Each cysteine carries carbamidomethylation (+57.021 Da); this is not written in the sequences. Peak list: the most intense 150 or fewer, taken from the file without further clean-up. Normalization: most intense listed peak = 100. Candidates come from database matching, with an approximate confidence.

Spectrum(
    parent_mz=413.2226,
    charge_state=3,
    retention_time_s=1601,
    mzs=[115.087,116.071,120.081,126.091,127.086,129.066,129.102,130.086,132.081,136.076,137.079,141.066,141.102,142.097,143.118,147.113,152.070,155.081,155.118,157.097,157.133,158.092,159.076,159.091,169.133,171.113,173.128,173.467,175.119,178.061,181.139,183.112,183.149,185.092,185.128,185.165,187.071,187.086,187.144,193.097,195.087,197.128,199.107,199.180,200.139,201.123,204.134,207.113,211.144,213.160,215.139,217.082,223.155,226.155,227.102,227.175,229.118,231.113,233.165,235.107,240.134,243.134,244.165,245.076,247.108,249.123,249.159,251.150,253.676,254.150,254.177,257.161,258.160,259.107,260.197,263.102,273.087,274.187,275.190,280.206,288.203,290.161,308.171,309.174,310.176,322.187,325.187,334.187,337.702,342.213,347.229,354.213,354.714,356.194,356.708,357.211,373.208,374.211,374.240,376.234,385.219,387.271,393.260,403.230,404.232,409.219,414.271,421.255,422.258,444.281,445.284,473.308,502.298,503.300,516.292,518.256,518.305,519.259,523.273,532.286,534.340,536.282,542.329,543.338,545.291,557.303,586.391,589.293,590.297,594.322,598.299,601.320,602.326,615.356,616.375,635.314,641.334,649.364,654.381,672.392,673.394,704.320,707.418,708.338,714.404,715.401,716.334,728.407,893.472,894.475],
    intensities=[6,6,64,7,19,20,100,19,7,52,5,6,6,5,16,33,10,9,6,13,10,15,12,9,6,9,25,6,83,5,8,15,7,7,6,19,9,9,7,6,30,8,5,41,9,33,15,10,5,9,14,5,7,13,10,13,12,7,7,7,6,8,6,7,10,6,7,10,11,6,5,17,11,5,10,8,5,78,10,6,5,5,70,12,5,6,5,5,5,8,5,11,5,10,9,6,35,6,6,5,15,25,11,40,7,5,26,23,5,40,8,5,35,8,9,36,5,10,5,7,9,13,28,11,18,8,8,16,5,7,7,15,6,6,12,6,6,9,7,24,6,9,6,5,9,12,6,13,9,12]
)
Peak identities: a2 (143.12), y1-NH3 (158.09), b2 (171.11), y1 (175.12), y2-NH3 (257.16), y2 (274.19), y2+i (275.19), b3-H2O (290.16), b3 (308.17), b3+i (309.17), b3+2i (310.18), b6(2+) (325.19), y3-H2O (385.22), a4 (393.26), y3 (403.23), y3+i (404.23), b4 (421.26), b4+i (422.26), y4 (518.26), y4+i (519.26), b10-H2O(2+) (523.27), b5 (534.34), y5 (589.29), y5+i (590.30), b6 (649.36), y6 (704.32)
Best match: LGHILDADEVR 99%
Chemical formula: C53H88N16O18
Precursor error: -0.2 ppm
Intensity explained: 26%
Bonds covered: 9 of 10
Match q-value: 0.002
Neutral mass: 1236.646 Da

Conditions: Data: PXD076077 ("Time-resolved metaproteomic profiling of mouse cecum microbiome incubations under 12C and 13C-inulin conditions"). Mouse cecal microbial communities were incubated anaerobically in diluted medium with inulin, either unlabeled or uniformly 13C-labeled, to trace substrate assimilation into proteins by proteomic stable isotope probing. Samples were taken over a 24-hour time course (0–24 h) with biological replicates and analysed by label-free metaproteomics. The protease used was trypsin. Peptides were fragmented with HCD and the spectra were recorded on Orbitrap Fusion.